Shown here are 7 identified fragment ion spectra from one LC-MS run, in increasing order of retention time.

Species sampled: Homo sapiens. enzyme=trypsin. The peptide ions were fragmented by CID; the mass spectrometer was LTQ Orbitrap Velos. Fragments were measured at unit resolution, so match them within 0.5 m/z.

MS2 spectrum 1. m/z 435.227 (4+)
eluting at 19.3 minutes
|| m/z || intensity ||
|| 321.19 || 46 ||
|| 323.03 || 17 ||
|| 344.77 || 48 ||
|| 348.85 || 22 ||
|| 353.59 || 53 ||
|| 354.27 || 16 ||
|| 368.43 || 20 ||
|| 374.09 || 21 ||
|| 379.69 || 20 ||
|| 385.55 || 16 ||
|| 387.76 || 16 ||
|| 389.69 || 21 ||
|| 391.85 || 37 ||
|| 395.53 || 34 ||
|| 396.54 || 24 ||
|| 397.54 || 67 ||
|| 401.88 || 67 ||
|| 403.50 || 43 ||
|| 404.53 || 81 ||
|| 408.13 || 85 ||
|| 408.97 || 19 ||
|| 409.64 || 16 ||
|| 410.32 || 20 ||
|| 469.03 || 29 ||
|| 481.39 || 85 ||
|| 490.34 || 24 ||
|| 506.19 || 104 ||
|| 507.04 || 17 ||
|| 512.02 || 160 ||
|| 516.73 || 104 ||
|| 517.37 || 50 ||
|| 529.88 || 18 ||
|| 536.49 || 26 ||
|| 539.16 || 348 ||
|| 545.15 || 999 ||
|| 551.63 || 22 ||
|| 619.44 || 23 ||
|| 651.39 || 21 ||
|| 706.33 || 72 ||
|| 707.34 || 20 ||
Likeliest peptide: GRPPKAGAEPASEREVS
Posterior probability: 99%
Formula: C72H120N24O26; Theoretical neutral mass: 1736.8806 Da; Bonds covered: 8 of 16
Identified fragments: 490.34: y4 | 619.44: y5 +E | 706.33: y6 +S | 408.13: b4 | 536.49: b5 +K | 481.39: b10^2 | 516.73: b11^2 +A | 512.02: b15^3 | 545.15: b16^3 +V | 408.97: b4 isotope | 707.34: y6 isotope

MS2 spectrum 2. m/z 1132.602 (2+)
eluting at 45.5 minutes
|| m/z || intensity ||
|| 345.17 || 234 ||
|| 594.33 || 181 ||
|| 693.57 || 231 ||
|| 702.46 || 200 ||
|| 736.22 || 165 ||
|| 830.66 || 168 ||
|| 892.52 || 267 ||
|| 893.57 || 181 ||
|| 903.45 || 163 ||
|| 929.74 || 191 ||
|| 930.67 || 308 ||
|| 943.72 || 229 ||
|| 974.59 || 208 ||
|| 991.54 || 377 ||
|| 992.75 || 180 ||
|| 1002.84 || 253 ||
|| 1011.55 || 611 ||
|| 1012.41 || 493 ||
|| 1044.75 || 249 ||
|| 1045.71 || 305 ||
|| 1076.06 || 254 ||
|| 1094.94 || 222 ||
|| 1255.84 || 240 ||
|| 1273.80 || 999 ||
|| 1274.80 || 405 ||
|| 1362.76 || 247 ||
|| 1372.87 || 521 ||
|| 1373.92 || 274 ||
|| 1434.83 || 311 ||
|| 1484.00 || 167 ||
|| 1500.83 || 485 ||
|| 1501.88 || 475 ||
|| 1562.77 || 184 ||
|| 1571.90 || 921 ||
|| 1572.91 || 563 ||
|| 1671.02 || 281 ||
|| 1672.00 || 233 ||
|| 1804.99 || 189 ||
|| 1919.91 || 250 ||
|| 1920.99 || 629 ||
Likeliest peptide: NKYGMVAQVTQTLKLEDTPK
Posterior probability: 99%
Formula: C99H166N26O32S; Theoretical neutral mass: 2263.1882 Da; Bonds covered: 13 of 19
Identified fragments: 345.17: y3 +TPK | 702.46: y6 +LED | 830.66: y7 +K | 943.72: y8 +L | 1044.75: y9 +T | 1273.80: y11 +TQ | 1372.87: y12 +V | 1500.83: y13 +Q | 1571.90: y14 +A | 1671.02: y15 +V | 1011.55: y18^2 +YGM | 1076.06: y19^2 +K | 594.33: b5 | 693.57: b6 +V | 892.52: b8 +AQ | 991.54: b9 +V | 1434.83: b13 | 1562.77: b14 +K | 1804.99: b16 +LE | 1255.84: y11-H2O | 974.59: b9-NH3 | 893.57: b8 isotope | 1274.80: y11 isotope | 1373.92: y12 isotope | 1501.88: y13 isotope | 1572.91: y14 isotope | 1672.00: y15 isotope

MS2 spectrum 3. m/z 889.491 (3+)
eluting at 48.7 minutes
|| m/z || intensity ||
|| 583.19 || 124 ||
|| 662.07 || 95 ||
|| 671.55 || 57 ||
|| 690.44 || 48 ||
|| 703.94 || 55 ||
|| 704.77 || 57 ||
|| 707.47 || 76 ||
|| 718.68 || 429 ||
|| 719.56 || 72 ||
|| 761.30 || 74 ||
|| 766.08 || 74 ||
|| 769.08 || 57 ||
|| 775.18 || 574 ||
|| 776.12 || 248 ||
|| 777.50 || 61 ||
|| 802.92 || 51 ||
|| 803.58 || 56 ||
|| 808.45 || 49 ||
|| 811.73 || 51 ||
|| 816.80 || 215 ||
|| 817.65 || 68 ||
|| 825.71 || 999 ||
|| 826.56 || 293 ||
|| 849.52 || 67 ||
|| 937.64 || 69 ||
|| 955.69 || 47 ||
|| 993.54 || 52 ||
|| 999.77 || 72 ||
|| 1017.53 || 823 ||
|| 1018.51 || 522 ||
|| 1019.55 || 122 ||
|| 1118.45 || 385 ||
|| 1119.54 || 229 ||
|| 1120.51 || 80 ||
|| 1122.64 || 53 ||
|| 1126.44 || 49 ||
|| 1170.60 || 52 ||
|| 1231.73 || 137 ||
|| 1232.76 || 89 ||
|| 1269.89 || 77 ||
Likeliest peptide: KSISAALEHKVSALLTPAEQTGTWK
Posterior probability: 90%
Formula: C119H196N32O37; Theoretical neutral mass: 2665.4439 Da; Bonds covered: 9 of 24
Identified fragments: 849.52: y7 | 1017.53: y9 +PA | 1118.45: y10 +T | 1231.73: y11 +L | 1126.44: y21^2 | 1269.89: y24^2 +SIS | 671.55: b7 | 937.64: b9 +EH | 662.07: b13^2 | 718.68: b14^2 +L | 775.18: b15^2 +L | 825.71: b16^2 +T | 766.08: b15-H2O^2 | 816.80: b16-H2O^2 | 583.19: b11^2 or b17^3 | 1018.51: y9 isotope | 1119.54: y10 isotope | 1232.76: y11 isotope

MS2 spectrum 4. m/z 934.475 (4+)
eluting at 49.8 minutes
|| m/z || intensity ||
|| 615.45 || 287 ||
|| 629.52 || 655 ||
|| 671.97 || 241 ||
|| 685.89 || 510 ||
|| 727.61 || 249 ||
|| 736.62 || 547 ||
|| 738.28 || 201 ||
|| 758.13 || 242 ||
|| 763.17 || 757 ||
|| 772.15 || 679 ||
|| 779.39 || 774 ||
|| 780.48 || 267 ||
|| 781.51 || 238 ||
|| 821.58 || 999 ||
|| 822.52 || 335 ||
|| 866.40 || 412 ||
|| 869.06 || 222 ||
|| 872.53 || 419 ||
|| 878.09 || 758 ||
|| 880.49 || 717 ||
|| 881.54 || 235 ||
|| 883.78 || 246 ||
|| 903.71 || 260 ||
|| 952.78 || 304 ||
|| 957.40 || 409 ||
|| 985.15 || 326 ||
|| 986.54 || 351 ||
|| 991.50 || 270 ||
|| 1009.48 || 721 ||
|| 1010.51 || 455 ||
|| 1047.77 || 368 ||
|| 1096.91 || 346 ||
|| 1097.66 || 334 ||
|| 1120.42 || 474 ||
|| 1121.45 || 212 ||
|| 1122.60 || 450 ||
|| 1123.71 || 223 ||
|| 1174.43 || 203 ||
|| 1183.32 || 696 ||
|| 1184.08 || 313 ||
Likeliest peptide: LDRENISEYHLTAVIVDKDTGENLETPSSFTIK
Posterior probability: 90%
Formula: C163H260N42O58; Theoretical neutral mass: 3733.8687 Da; Bonds covered: 14 of 32
Identified fragments: 779.39: y7 | 880.49: y8 +T | 1009.48: y9 +E | 1122.60: y10 +L | 883.78: y16^2 | 1096.91: y20^2 | 1183.32: y22^2 +TA | 872.53: y24^3 +HL | 957.40: b8 | 1120.42: b9 +Y | 629.52: b10^2 +H | 685.89: b11^2 +L | 736.62: b12^2 +T | 821.58: b14^2 +AV | 878.09: b15^2 +I | 985.15: b17^2 +VD | 738.28: b19^3 +KD | 952.78: b25^3 | 1047.77: y19^2 or b28^3 | 780.48: y7 isotope | 881.54: y8 isotope | 1010.51: y9 isotope | 1121.45: b9 isotope | 1123.71: y10 isotope

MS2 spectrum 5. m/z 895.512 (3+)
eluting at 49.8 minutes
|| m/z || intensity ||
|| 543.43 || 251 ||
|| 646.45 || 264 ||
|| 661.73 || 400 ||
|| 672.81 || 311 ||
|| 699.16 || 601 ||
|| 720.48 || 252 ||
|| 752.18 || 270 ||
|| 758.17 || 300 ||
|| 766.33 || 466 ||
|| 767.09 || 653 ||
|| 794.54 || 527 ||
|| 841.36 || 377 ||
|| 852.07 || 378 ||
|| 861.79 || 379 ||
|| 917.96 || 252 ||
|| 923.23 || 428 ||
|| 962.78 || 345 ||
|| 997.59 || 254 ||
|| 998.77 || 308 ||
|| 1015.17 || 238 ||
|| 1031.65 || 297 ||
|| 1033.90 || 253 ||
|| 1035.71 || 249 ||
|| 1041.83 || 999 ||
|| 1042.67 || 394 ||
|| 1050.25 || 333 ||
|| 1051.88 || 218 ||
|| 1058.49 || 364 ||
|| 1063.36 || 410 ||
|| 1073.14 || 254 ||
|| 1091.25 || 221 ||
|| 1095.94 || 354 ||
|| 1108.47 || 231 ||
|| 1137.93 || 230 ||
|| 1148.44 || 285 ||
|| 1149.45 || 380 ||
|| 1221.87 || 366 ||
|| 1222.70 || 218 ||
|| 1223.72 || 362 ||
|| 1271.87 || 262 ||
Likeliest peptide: QLVEIEKVVLHPNYHQVDIGLIK
Posterior probability: 90%
Formula: C124H202N32O34; Theoretical neutral mass: 2683.5061 Da; Bonds covered: 5 of 22
Identified fragments: 543.43: y5 | 699.16: y12^2 | 923.23: y16^2 | 1051.88: y18^2 +EK | 1108.47: y19^2 +I

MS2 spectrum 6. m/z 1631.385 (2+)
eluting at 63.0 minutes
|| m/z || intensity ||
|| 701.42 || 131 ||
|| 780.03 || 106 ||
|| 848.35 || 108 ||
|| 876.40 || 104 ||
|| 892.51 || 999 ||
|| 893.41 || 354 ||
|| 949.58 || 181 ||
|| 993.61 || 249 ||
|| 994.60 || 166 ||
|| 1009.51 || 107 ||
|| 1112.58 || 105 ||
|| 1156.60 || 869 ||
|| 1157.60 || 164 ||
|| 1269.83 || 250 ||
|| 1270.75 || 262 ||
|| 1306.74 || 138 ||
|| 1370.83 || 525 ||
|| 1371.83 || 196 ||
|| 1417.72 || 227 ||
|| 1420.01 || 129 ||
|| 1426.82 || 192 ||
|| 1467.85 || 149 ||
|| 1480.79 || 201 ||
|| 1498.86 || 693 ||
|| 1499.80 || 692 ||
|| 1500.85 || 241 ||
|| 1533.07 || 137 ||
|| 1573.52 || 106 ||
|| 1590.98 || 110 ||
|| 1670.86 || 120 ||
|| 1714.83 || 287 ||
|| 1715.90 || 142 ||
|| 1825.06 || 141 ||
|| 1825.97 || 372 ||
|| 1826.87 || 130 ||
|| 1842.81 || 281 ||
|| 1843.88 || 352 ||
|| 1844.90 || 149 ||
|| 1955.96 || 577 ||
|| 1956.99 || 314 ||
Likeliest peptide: VVLVSLQSGYLFIQTDKTIYTPGSTVLYR
Posterior probability: 90%
Formula: C152H241N35O44; Theoretical neutral mass: 3260.7697 Da; Bonds covered: 9 of 28
Identified fragments: 892.51: y8 | 993.61: y9 +T | 1156.60: y10 +Y | 1269.83: y11 +I | 1370.83: y12 +T | 1498.86: y13 +K | 1714.83: y15 +TD | 1842.81: y16 +Q | 1955.96: y17 +I | 1306.74: b12 | 1420.01: b13 +I | 1480.79: y13-H2O | 1825.06: y16-H2O | 1825.97: y16-NH3 | 893.41: y8 isotope | 994.60: y9 isotope | 1157.60: y10 isotope | 1371.83: y12 isotope | 1499.80: y13 isotope | 1715.90: y15 isotope | 1826.87: y16-NH3 isotope | 1843.88: y16 isotope | 1956.99: y17 isotope

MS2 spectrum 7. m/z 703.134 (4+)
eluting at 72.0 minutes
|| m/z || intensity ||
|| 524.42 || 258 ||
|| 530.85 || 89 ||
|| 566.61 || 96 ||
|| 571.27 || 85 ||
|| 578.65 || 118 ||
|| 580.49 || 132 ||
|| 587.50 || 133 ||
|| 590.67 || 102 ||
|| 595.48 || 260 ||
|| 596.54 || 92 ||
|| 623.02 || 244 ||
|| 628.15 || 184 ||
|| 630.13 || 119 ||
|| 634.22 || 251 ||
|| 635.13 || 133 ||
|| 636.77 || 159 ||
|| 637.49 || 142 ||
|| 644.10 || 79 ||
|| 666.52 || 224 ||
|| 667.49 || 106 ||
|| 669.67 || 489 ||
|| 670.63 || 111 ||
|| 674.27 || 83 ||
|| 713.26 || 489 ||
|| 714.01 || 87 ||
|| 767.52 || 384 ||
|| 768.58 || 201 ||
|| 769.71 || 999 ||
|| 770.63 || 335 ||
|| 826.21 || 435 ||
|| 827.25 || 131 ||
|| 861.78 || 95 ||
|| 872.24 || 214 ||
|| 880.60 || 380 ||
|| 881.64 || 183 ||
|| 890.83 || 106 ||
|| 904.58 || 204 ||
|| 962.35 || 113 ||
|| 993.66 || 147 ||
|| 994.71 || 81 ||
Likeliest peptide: VPNDKWFGSGALLSASWILTAAHVLR
Posterior probability: 99%
Formula: C131H201N35O34; Theoretical neutral mass: 2808.5075 Da; Bonds covered: 12 of 25
Identified fragments: 524.42: y4 | 595.48: y5 +A | 666.52: y6 +A | 767.52: y7 +T | 880.60: y8 +L | 993.66: y9 +I | 669.67: y12^2 +ASW | 713.26: y13^2 +S | 769.71: y14^2 +L | 826.21: y15^2 +L | 861.78: y16^2 +A | 962.35: y19^2 +GSG | 580.49: b11^2 | 596.54: y5 isotope | 667.49: y6 isotope | 768.58: y7 isotope | 881.64: y8 isotope | 994.71: y9 isotope